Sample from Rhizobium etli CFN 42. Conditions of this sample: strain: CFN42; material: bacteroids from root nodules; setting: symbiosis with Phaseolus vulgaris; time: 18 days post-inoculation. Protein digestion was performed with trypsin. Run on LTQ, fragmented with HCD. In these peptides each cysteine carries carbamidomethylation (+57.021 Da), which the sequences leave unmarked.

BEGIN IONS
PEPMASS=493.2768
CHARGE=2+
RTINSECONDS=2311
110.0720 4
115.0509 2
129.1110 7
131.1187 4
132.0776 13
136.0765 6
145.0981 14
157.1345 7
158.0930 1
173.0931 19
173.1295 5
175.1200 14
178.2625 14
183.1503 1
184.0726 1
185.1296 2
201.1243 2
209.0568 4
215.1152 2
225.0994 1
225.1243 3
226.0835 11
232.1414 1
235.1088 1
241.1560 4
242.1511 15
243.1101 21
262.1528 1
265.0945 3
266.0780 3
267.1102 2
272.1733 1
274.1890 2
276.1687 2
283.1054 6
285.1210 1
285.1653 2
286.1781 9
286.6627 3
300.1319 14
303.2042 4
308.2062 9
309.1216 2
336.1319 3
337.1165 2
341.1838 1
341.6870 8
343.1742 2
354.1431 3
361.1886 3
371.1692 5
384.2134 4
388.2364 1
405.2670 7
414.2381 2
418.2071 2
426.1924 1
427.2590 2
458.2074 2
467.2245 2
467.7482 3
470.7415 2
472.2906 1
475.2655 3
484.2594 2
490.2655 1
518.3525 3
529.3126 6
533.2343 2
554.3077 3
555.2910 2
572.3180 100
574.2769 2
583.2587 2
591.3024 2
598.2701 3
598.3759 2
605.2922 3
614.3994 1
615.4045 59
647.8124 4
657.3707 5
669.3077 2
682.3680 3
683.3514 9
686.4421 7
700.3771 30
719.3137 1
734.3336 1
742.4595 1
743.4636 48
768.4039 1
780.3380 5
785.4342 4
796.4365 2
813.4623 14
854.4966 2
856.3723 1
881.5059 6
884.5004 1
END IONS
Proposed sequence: TAIQPSNVR - 99%
Formula: C41H72N14O14
Monoisotopic mass: 984.5352 Da
Error: +3.9 ppm
Explained intensity: 38%
Cleavages seen: 8 of 8
Protein's organism: Rhizobium etli
Peaks accounted for:
mz,ion
145.0981,a2
158.0930,y1-NH3
173.0931,b2
175.1200,y1
274.1890,y2
286.1781,b3
286.6627,y5^2
341.6870,y6-H2O^2
388.2364,y3
414.2381,b4
475.2655,y4
554.3077,y5-H2O
555.2910,y5-NH3
572.3180,y5
682.3680,y6-H2O
683.3514,y6-NH3
700.3771,y6
796.4365,y7-NH3
813.4623,y7
884.5004,y8